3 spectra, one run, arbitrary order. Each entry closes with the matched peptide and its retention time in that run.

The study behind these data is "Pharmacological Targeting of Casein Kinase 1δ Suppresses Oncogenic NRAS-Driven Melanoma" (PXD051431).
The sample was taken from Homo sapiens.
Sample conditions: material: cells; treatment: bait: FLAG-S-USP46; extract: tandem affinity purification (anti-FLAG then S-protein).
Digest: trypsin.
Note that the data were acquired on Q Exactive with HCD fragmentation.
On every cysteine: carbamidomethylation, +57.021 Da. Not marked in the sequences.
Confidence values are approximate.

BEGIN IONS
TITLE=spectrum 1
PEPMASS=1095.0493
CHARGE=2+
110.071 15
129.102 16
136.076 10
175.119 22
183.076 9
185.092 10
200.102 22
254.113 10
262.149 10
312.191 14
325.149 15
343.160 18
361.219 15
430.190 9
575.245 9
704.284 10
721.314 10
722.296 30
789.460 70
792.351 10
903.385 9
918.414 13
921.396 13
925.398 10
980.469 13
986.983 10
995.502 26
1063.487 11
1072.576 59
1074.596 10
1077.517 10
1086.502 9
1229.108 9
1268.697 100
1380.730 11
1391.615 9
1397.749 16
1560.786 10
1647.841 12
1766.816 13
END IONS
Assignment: AQPSSASYQ(deam)PVPADPFAIVSR
Certainty: 0.99
Also possible: none close
Peak annotations: imm(Y) 136.076, y1 175.119, b2-NH3 183.076, internal-PS 185.092, b2 200.102, y2 262.149, internal-PSSA 343.160, y3 361.219, internal-PSSAS 430.190, y7 789.460, b8 792.351, b9-H2O 903.385, b9 921.396, y19-NH3++ 986.983, y19++ 995.502, y10 1072.576, y12 1268.697, y13-NH3 1380.730, y13 1397.749, y14 1560.786, y15 1647.841
Elution time: 74.8 minutes

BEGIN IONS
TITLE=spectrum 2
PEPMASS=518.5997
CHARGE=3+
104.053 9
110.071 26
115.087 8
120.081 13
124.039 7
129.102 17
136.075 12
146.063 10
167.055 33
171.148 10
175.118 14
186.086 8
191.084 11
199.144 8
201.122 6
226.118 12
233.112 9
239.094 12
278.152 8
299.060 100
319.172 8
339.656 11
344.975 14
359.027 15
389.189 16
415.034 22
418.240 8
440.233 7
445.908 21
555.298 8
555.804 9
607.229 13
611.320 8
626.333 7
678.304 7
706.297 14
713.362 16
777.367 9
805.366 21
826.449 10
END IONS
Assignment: MSPQGQVLSAHVSGR
Certainty: 0.99
Also possible: none close
Peak annotations: imm(M) 104.053, imm(H) 110.071, y1 175.118, a2 191.084, y5++ 278.152, y3 319.172, y4 418.240, y13+++ 445.908, y5 555.298, y11++ 555.804, y12-NH3++ 611.320, y6 626.333, y7 713.362, y8 826.449
Elution time: 40.4 minutes

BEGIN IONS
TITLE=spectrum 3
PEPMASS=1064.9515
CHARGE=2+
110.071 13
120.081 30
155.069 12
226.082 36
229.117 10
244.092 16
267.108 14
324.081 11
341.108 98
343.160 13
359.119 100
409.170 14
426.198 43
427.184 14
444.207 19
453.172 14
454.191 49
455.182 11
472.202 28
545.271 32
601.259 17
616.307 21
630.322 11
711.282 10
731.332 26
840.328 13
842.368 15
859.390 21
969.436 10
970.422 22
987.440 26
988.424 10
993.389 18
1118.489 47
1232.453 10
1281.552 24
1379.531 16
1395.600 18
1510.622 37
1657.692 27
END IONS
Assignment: ENDLFDNYMQQDAHEFL
Certainty: 0.99
Also possible: none close
Peak annotations: imm(H) 110.071, imm(F) 120.081, b2-H2O 226.082, internal-DL 229.117, b2 244.092, internal-HE 267.108, b3-H2O 341.108, internal-NDL 343.160, b3 359.119, a4 444.207, internal-DAHE 453.172, b4-H2O 454.191, b4 472.202, y4 545.271, b5-H2O 601.259, y5 616.307, y6 731.332, y7-NH3 842.368, y7 859.390, y8-H2O 969.436, y8-NH3 970.422, b8-H2O 993.389, y9 1118.489, y10 1281.552, y11 1395.600, y12 1510.622, y13 1657.692
Elution time: 81.4 minutes